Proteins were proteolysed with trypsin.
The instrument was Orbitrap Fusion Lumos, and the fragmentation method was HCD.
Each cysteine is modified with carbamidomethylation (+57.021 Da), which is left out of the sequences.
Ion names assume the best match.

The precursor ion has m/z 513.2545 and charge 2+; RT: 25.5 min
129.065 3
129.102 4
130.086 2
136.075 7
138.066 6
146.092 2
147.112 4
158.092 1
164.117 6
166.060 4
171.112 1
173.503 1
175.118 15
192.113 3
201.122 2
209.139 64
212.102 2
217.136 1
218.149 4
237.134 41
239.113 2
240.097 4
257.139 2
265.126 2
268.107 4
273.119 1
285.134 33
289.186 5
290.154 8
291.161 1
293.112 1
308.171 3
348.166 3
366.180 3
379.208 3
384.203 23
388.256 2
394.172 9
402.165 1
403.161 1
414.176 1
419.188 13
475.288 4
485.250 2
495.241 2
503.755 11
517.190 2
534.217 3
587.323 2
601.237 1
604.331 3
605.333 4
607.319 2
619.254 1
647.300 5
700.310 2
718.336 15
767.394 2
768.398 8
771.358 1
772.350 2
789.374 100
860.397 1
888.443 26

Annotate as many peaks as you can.
175.118 -> y1 +R, 419.188 -> y3 +ED, 534.217 -> y4 +D, 647.300 -> y5 +L, 718.336 -> y6 +A, 789.374 -> y7 +A, 888.443 -> y8 +V, 237.134 -> b2 +HV, 308.171 -> b3 +A, 379.208 -> b4 +A, 607.319 -> b6 +LD, 158.092 -> y1-NH3, 273.119 -> y2-NH3, 402.165 -> y3-NH3, 517.190 -> y4-NH3, 771.358 -> y7-H2O, 772.350 -> y7-NH3, 209.139 -> a2, 171.112 -> int(VA)

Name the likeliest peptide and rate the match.
HVAALDEDR
Chance of being right: 99%
Likely also present: QQYESVAAK (2+), giving 147.112 -> y1, 218.149 -> y2, 289.186 -> y3, 388.256 -> y4, 475.288 -> y5, 604.331 -> y6, 767.394 -> y7